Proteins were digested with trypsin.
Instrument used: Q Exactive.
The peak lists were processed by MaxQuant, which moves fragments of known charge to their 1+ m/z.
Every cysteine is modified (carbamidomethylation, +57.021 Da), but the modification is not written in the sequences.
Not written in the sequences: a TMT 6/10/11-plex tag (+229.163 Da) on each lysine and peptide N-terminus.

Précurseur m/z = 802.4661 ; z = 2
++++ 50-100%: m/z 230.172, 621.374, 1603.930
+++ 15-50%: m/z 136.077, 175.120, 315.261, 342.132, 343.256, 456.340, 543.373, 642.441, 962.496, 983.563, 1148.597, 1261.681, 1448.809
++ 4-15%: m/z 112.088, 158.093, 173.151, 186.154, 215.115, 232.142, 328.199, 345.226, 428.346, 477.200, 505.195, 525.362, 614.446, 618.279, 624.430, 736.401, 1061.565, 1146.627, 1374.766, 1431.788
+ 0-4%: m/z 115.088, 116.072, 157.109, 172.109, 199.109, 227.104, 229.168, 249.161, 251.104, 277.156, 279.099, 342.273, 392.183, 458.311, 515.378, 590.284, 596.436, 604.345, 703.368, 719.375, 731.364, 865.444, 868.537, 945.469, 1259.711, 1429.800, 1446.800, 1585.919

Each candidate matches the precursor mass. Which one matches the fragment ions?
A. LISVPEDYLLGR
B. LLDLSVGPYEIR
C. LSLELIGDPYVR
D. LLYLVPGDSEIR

Option A.

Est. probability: 0.99
Labelled peaks:
112.088	immonium R-NH3
136.077	immonium Y
157.109	y1-H2O
158.093	y1-NH3
175.120	y1
199.109	int(PE-CO)
215.115	y2-NH3
227.104	int(PE)
230.172	intact tag
232.142	y2
249.161	int(YL-CO)
251.104	int(DY-CO)
277.156	int(YL)
279.099	int(DY)
315.261	a1
328.199	y3-NH3
342.132	int(PED)
343.256	b1
345.226	y3
392.183	int(DYL)
428.346	a2
456.340	b2
458.311	y4
505.195	int(PEDY)
515.378	a3
525.362	b3-H2O
543.373	b3
604.345	y5-NH3
614.446	a4
618.279	int(PEDYL)
621.374	y5
624.430	b4-H2O
642.441	b4
719.375	y6-NH3
731.364	int(PEDYLL)
736.401	y6
865.444	y7
868.537	b6
945.469	y8-NH3
962.496	y8
983.563	b7
1061.565	y9
1146.627	b8
1148.597	y10
1259.711	b9
1261.681	y11
1603.930	p